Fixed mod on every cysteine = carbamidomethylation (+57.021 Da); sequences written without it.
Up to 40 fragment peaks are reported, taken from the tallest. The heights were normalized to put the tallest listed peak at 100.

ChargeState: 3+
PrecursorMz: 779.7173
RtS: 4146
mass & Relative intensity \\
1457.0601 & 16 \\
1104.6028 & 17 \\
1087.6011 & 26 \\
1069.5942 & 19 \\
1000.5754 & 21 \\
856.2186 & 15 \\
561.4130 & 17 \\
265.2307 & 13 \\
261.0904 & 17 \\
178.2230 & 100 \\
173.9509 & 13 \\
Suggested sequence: MEFENK[GG]EDLSGTQAGLNVIK
Probability: 0.60
Runners-up: other, 0.40
Identified fragments:
1000.5754: y10
1087.6011: y11
261.0904: b2
1069.5942: y11-H2O

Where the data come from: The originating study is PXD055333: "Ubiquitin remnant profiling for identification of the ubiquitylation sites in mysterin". The analysed material came from Homo sapiens. Recorded for this sample: strain: HEK293T; material: cells; genotype: mysterin RING finger and RZ finger mutant (H4014N/H4509A) overexpression; extract: K-ε-GG ubiquitin remnant peptide enrichment. The digest was prepared with trypsin. MS2 spectra: HCD, acquired on Orbitrap Fusion Lumos.